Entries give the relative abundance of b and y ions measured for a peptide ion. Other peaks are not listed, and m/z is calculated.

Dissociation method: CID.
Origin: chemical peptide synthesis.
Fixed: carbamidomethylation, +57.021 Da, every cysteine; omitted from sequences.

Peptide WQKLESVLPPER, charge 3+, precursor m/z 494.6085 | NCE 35
249.637 = 100 [y4(2+)]
436.237 = 83 [b7(2+)]
611.351 = 63 [y5]
401.214 = 52 [y3]
306.179 = 51 [y5(2+)]
871.467 = 49 [b7]
984.551 = 34 [b8]
175.119 = 25 [y1]
443.240 = 20 [b3]
584.340 = 17 [y10(2+)]
685.367 = 16 [b5]
399.229 = 15 [y7(2+)]
498.267 = 14 [y4]
315.145 = 11 [b2]
541.306 = 10 [b9(2+)]
648.370 = 8 [y11(2+)]
343.187 = 6 [b5(2+)]
772.399 = 6 [b6]
304.162 = 5 [y2]
386.703 = 5 [b6(2+)]
710.420 = 5 [y6]
556.324 = 4 [b4]
201.111 = 3 [y3(2+)]
520.293 = 2 [y9(2+)]
589.832 = 2 [b10(2+)]
278.666 = 1 [b4(2+)]
1039.578 = 1 [y9]
797.452 = 1 [y7]
222.124 = 1 [b3(2+)]

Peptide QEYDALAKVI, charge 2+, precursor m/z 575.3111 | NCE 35
543.386 = 100 [y5]
509.764 = 70 [b9(2+)]
430.302 = 18 [y4]
919.452 = 17 [b8]
231.170 = 14 [y2]
359.265 = 13 [y3]
791.357 = 9 [b7]
892.514 = 8 [y8]
729.451 = 6 [y7]
614.424 = 6 [y6]
720.320 = 5 [b6]
1018.520 = 5 [b9]
536.199 = 5 [b4]
258.108 = 3 [b2]
421.172 = 3 [b3]
446.761 = 3 [y8(2+)]
511.282 = 2 [y9(2+)]
607.236 = 2 [b5]
1021.556 = 1 [y9]
365.229 = 1 [y7(2+)]
272.197 = 1 [y5(2+)]

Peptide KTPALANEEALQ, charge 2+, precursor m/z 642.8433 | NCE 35
1138.610 = 100 [b11]
1025.526 = 35 [b10]
1055.537 = 33 [y10]
774.363 = 22 [y7]
569.809 = 19 [b11(2+)]
511.324 = 19 [b5]
703.326 = 14 [y6]
582.361 = 13 [b6]
260.160 = 12 [y2]
954.489 = 11 [b9]
887.447 = 10 [y8]
825.446 = 6 [b8]
230.150 = 6 [b2]
696.404 = 6 [b7]
589.283 = 5 [y5]
398.240 = 5 [b4]
513.267 = 5 [b10(2+)]
331.198 = 3 [y3]
460.240 = 3 [y4]
477.748 = 1 [b9(2+)]
958.484 = 1 [y9]
1156.584 = 1 [y11]
413.227 = 1 [b8(2+)]
327.203 = 1 [b3]

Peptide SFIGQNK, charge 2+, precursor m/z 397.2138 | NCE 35
559.320 = 100 [y5]
235.108 = 47 [b2]
446.236 = 46 [y4]
348.192 = 18 [b3]
280.164 = 6 [y5(2+)]
353.698 = 3 [y6(2+)]
261.156 = 2 [y2]
533.272 = 2 [b5]
647.315 = 2 [b6]
147.113 = 1 [y1]
405.213 = 1 [b4]
706.388 = 1 [y6]

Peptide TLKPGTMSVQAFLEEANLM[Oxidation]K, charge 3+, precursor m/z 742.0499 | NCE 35
721.355 = 100 [y6]
521.275 = 89 [y4]
850.398 = 77 [y7]
963.482 = 39 [y8]
852.437 = 37 [b16(2+)]
592.312 = 36 [y5]
522.281 = 27 [b10(2+)]
1110.550 = 24 [y9]
687.876 = 21 [b13(2+)]
966.001 = 16 [b18(2+)]
407.232 = 14 [y3]
816.919 = 14 [b15(2+)]
1181.587 = 13 [y10]
915.497 = 12 [b9]
294.148 = 10 [y2]
555.779 = 10 [y9(2+)]
655.326 = 10 [y11(2+)]
1114.593 = 9 [b11]
631.334 = 8 [b12(2+)]
343.234 = 8 [b3]
1043.555 = 7 [b10]
557.800 = 6 [b11(2+)]
591.297 = 5 [y10(2+)]
482.244 = 4 [y8(2+)]
1261.661 = 4 [b12]
408.718 = 4 [b8(2+)]
1309.646 = 4 [y11]
729.396 = 4 [b7]
458.252 = 3 [b9(2+)]
1374.745 = 3 [b13]
598.356 = 2 [b6]
440.287 = 2 [b4]
425.702 = 1 [y7(2+)]
261.141 = 1 [y4(2+)]
813.897 = 1 [y14(2+)]
497.308 = 1 [b5]
1062.047 = 1 [y19(2+)]
215.139 = 1 [b2]
864.421 = 1 [y15(2+)]
748.377 = 1 [y13(2+)]
296.660 = 1 [y5(2+)]
1503.788 = 1 [b14]
365.202 = 1 [b7(2+)]
299.682 = 1 [b6(2+)]
1784.856 = 1 [y16]
1408.714 = 1 [y12]
1495.746 = 1 [y13]
249.158 = 1 [b5(2+)]
1703.867 = 1 [b16]
1632.830 = 1 [b15]
1817.910 = 1 [b17]

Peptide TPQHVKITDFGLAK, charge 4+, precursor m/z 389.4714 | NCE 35
510.777 = 100 [b9(2+)]
612.822 = 87 [b11(2+)]
485.277 = 85 [y13(3+)]
218.150 = 77 [y2]
331.234 = 54 [y3]
331.531 = 54 [y9(3+)]
584.311 = 49 [b10(2+)]
340.854 = 45 [b9(3+)]
408.884 = 43 [b11(3+)]
402.740 = 35 [b7(2+)]
268.166 = 32 [y5(2+)]
535.324 = 22 [y5]
147.113 = 20 [y1]
194.631 = 17 [y4(2+)]
446.579 = 11 [b12(3+)]
166.121 = 11 [y3(2+)]
452.926 = 10 [y12(3+)]
453.264 = 10 [b8(2+)]
669.364 = 7 [b12(2+)]
364.553 = 7 [y10(3+)]
563.294 = 6 [b5]
470.258 = 5 [b13(3+)]
232.616 = 4 [b4(2+)]
546.327 = 4 [y10(2+)]
464.225 = 4 [b4]
496.792 = 4 [y9(2+)]
199.108 = 4 [b2]
325.679 = 4 [y6(2+)]
614.856 = 2 [y11(2+)]
302.512 = 2 [b8(3+)]
650.351 = 2 [y6]
376.203 = 1 [y7(2+)]
410.240 = 1 [y11(3+)]
346.198 = 1 [b6(2+)]
432.745 = 1 [y8(2+)]
691.389 = 1 [b6]
282.150 = 1 [b5(2+)]
327.166 = 1 [b3]
678.885 = 1 [y12(2+)]
231.134 = 1 [b6(3+)]
751.398 = 1 [y7]
804.473 = 1 [b7]
864.483 = 1 [y8]
905.520 = 1 [b8]
727.412 = 1 [y13(2+)]
389.877 = 1 [b10(3+)]

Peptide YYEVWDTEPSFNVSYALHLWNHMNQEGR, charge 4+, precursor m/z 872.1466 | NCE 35
800.715 = 100 [y20(3+)]
977.780 = 68 [y24(3+)]
977.971 = 68 [y16(2+)]
1200.569 = 65 [y20(2+)]
915.754 = 23 [y23(3+)]
1053.817 = 18 [y26(3+)]
741.324 = 16 [b5]
456.177 = 15 [b3]
928.436 = 13 [y15(2+)]
555.245 = 10 [b4]
1086.442 = 9 [b8]
327.134 = 8 [b2]
1315.614 = 7 [y22(2+)]
856.351 = 7 [b6]
768.364 = 6 [y19(3+)]
1108.526 = 5 [y18(2+)]
803.389 = 5 [y13(2+)]
1034.992 = 5 [y17(2+)]
711.328 = 5 [y11(2+)]
957.399 = 4 [b7]
739.353 = 4 [y18(3+)]
1152.042 = 3 [y19(2+)]
884.920 = 3 [y14(2+)]
961.767 = 3 [b23(3+)]
734.325 = 3 [y6]
1171.506 = 3 [y9]
690.331 = 2 [y17(3+)]
642.799 = 2 [y10(2+)]
1158.036 = 2 [b19(2+)]
1042.468 = 2 [b25(3+)]
586.257 = 2 [y9(2+)]
603.284 = 2 [y5]
652.316 = 2 [y16(3+)]
1265.090 = 2 [y21(2+)]
985.427 = 2 [y8]
877.412 = 2 [y22(3+)]
1104.489 = 2 [b27(3+)]
999.782 = 2 [b24(3+)]
1183.494 = 1 [b9]
1085.482 = 1 [b26(3+)]
1251.076 = 1 [b20(2+)]
1373.127 = 1 [y23(2+)]
1101.494 = 1 [b18(2+)]
619.293 = 1 [y15(3+)]
590.283 = 1 [y14(3+)]
489.242 = 1 [y4]
428.868 = 1 [y10(3+)]
1284.590 = 1 [y10]
302.146 = 1 [y5(2+)]
535.928 = 1 [y13(3+)]
1531.638 = 1 [b12]
512.249 = 1 [y12(3+)]
436.196 = 1 [y7(2+)]
329.147 = 1 [y8(3+)]
1270.526 = 1 [b10]
474.555 = 1 [y11(3+)]
1417.595 = 1 [b11]
493.217 = 1 [y8(2+)]
1421.649 = 1 [y11]
1515.701 = 1 [y25(2+)]
391.174 = 1 [y9(3+)]
361.183 = 1 [y3]
1499.169 = 1 [b24(2+)]
1630.706 = 1 [b13]
1534.733 = 1 [y12]
1466.167 = 1 [y24(2+)]
291.133 = 1 [y7(3+)]
245.124 = 1 [y4(2+)]
1442.147 = 1 [b23(2+)]
1376.627 = 1 [b22(2+)]
1768.834 = 1 [y14]

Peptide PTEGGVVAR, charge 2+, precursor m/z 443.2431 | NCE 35
687.378 = 100 [y7]
788.426 = 50 [y8]
558.336 = 49 [y6]
246.156 = 38 [y2]
199.108 = 23 [b2]
640.330 = 14 [b7]
501.314 = 12 [y5]
345.224 = 10 [y3]
328.150 = 9 [b3]
394.717 = 7 [y8(2+)]
541.262 = 6 [b6]
385.172 = 6 [b4]
175.119 = 4 [y1]
711.367 = 3 [b8]
344.193 = 1 [y7(2+)]
251.161 = 1 [y5(2+)]
222.650 = 1 [y4(2+)]
279.672 = 1 [y6(2+)]
444.293 = 1 [y4]

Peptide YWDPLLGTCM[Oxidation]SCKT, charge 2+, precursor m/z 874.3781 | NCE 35
960.358 = 100 [y8]
1283.579 = 77 [y11]
788.398 = 71 [b6]
465.177 = 35 [b3]
642.259 = 31 [y5]
642.293 = 31 [y11(2+)]
1073.442 = 31 [y9]
1398.606 = 29 [y12]
699.807 = 22 [y12(2+)]
675.314 = 16 [b5]
350.150 = 14 [b2]
802.289 = 11 [y6]
903.337 = 11 [y7]
845.419 = 10 [b7]
946.467 = 9 [b8]
814.849 = 5 [b13(2+)]
495.223 = 4 [y4]
792.846 = 4 [y13(2+)]
1500.596 = 4 [b12]
1253.533 = 3 [b10]
1186.526 = 3 [y10]
562.230 = 2 [b4]
408.191 = 2 [y3]
1106.498 = 2 [b9]
1340.565 = 2 [b11]
537.225 = 1 [y9(2+)]
248.160 = 1 [y2]
593.767 = 1 [y10(2+)]
452.172 = 1 [y7(2+)]
1584.686 = 1 [y13]
1628.691 = 1 [b13]